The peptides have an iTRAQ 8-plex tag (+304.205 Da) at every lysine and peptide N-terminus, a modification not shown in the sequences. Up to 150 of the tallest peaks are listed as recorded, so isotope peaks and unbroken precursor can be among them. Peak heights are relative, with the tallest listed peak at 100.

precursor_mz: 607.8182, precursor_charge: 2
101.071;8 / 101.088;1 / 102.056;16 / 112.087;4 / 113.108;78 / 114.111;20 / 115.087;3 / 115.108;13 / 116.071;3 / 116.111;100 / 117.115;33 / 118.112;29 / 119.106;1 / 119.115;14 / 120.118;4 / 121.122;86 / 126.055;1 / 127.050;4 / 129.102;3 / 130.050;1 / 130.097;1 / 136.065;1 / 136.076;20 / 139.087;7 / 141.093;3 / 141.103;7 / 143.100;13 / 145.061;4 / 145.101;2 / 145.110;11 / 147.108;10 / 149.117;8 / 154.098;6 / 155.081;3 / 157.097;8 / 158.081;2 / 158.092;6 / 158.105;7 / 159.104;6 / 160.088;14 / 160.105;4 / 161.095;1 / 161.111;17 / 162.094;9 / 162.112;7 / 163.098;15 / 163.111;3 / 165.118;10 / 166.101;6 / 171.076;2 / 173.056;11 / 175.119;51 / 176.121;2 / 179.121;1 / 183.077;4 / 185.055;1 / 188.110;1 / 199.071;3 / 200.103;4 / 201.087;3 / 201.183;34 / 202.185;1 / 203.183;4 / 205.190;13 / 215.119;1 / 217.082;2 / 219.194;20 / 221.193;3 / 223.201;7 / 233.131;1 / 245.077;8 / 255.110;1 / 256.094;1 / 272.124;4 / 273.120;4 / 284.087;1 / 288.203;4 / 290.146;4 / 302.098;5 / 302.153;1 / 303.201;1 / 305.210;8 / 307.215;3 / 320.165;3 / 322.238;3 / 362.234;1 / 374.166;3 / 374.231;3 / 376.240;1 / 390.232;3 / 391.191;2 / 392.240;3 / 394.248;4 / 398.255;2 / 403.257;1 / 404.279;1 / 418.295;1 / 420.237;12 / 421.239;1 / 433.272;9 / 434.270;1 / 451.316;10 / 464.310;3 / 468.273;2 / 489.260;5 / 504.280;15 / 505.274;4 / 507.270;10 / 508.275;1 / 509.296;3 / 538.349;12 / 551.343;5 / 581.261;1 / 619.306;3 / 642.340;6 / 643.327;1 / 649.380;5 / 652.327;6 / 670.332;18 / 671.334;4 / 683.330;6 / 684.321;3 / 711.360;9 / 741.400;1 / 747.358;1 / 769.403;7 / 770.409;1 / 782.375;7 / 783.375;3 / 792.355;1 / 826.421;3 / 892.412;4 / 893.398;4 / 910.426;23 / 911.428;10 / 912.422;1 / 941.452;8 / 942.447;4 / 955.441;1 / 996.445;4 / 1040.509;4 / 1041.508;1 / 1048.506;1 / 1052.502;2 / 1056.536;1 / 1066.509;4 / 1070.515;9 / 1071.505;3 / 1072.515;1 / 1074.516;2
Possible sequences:
1. QYDITDR (confidence 99%)
Mods: only the fixed ones
Molecular formula: C45[13C]7H83N14[15N]O18
Monoisotopic mass: 1213.6246 Da
Precursor error: -2.2 ppm
Backbone bonds with an ion: 6 of 6
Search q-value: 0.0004
Matched peaks:
- 101.071: imm(Q)
- 112.087: imm(R-17)
- 113.108: reporter ion
- 114.111: reporter ion
- 115.108: reporter ion
- 116.111: reporter ion
- 117.115: reporter ion
- 118.112: reporter ion
- 119.106: reporter ion
- 119.115: reporter ion
- 120.118: reporter ion
- 121.122: reporter ion
- 136.076: imm(Y)
- 158.092: y(1)-17
- 175.119: y(1)
- 176.121: y(1) iso1
- 273.120: y(2)-17
- 290.146: y(2)
- 305.210: whole tag
- 374.166: y(3)-17
- 391.191: y(3)
- 433.272: b(1)
- 504.280: y(4)
- 619.306: y(5)
- 711.360: b(3)
- 782.375: y(6)
- 783.375: y(6) iso1
- 1040.509: b(6)
- 1041.508: b(6) iso1

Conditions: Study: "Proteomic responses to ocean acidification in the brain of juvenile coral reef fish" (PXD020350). The analysed material came from Acanthochromis polyacanthus. Experimental condition: material: whole brain; time: juvenile, 5 weeks old; extract: protein, tryptic peptides, SCX fractionated; mixed channels: control and elevated CO2 (short-term, long-term, inter-generational) for sensitive and tolerant parental phenotypes. Enzymatic digestion was performed using trypsin. Mass spectrometer used: Q Exactive HF.